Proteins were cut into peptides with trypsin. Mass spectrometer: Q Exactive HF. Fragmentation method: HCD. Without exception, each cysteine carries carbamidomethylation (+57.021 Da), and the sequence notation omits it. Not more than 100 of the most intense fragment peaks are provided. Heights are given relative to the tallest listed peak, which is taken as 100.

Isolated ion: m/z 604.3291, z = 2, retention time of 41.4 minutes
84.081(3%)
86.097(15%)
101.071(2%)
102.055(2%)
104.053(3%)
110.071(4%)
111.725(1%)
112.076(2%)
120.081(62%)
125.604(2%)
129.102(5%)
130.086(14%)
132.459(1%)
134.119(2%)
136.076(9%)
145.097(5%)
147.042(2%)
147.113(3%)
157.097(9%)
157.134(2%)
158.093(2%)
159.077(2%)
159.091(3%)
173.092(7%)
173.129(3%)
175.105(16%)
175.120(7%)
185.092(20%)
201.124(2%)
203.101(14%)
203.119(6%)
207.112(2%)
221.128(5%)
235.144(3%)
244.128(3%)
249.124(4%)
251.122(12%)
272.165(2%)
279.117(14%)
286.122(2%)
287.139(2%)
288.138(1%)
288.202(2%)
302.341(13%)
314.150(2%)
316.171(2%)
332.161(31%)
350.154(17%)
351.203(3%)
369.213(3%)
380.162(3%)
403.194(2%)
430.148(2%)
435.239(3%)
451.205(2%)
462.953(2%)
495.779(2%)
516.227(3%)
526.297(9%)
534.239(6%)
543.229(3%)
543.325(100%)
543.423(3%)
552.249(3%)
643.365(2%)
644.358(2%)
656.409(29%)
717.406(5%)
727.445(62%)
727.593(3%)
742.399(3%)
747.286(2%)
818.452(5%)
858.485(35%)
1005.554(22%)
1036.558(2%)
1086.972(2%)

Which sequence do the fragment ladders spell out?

The precursor m/z of 604.3291 at charge 2+ translates to a neutral mass of 1206.644 Da.

From the C-terminus, the y series, with water plus one proton (19.018) as its origin:
y1 175.120: +156.102 = R
y2 288.202: +113.082 = L/I
y 543.325: +255.123 = a gap, not read here
y 656.409: +113.084 = L/I
y 727.445: +71.036 = A
y 858.485: +131.040 = M
y 1005.554: +147.069 = F
Taking the last y ion from MH+ leaves 202.10 = a gap (could be A + M, or T + T, in either order)

Beginning at a proton (1.007), read the b ions from the N-terminus:
b2 203.101: +202.094 = a gap (could be A + M, or T + T, in either order)
b 552.249: +349.148 = a gap (could be W + Y, in either order)

These steps get as far as <202.094>FMAL<255.123>LR, leaving the gaps open. L is written for L/I.

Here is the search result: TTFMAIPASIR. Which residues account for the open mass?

202.094 Da is TT, whose residues add up to 202.095.
255.123 Da is PAS, whose residues add up to 255.122.
Calculated mass 1206.643 Da; observed 1206.644 Da.

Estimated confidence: confident, 99%
Labelled peaks:
  86.097 imm L/I
  104.053 imm M
  120.081 imm F
  158.093 y1-NH3
  159.077 AS internal
  173.129 SI-CO internal
  175.105 a2
  175.120 y1
  185.092 b2-H2O
  201.124 SI internal
  203.101 b2
  221.128 TF-CO internal
  249.124 TF internal
  251.122 FM-CO internal
  272.165 y5 2+
  279.117 FM internal
  288.202 y2
  316.171 MAI internal
  332.161 b3-H2O
  350.154 FMA internal
  369.213 IPAS internal
  380.162 TFM internal
  526.297 y5-NH3
  534.239 b5-H2O
  543.325 y5
  552.249 b5
  656.409 y6
  727.445 y7
  858.485 y8
  1005.554 y9
Probable second peptide in the scan: TAAFTIGMLQR, charge 2, m/z 604.83; its peaks: b2 173.092, b3 244.128, y6 717.406, y7 818.452, y9 1036.558